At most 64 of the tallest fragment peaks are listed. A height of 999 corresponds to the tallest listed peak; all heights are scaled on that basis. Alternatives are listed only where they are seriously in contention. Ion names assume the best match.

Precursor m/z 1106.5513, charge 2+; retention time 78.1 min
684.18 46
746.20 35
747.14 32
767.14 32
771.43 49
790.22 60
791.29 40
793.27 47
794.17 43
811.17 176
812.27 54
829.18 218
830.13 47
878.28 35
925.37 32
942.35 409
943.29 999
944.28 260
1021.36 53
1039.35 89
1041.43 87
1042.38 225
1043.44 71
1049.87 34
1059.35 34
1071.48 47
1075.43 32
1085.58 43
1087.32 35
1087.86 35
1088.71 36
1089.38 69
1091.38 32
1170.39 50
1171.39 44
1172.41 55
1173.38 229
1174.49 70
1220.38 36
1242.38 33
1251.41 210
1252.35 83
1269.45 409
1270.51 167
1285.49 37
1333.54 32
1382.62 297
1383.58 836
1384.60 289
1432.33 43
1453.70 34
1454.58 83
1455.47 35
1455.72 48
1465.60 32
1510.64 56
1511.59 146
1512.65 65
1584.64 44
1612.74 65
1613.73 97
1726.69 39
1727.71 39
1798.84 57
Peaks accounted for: 943.29 is y9, 1042.38 is y10 +V, 1173.38 is y11 +M, 1383.58 is y13 +PI, 1454.58 is y14 +A, 1511.59 is y15 +G, 1612.74 is y16 +T, 1798.84 is y18 +AD, 829.18 is b9, 1039.35 is b11 +PI, 1170.39 is b12 +M, 1269.45 is b13 +V, 1465.60 is b15 +PV, 925.37 is y9-H2O, 684.18 is b7-NH3, 811.17 is b9-H2O, 1021.36 is b11-H2O, 1251.41 is b13-H2O, 830.13 is b9 isotope, 944.28 is y9 isotope, 1043.44 is y10 isotope, 1171.39 is b12 isotope, 1174.49 is y11 isotope, 1252.35 is b13-H2O isotope, 1270.51 is b13 isotope, 1384.60 is y13 isotope, 1455.47 is y14 isotope, 1512.65 is y15 isotope
Sequence: GQEVADTGAPIMVPVGN[+0.9840]ETLGR
Estimated probability: 80%
Alternatives: other 20%
Observed mass: 2211.088 Da

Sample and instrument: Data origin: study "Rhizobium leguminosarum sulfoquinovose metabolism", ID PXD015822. The biological material was derived from Rhizobium cf. leguminosarum. Sample conditions: material: whole cell lysate; treatment: sulfoquinovose. Protease for the digest: trypsin. Fragmentation was carried out by CID, with LTQ Orbitrap Elite as the instrument. The fragment scans are low resolution (about ±0.5 m/z).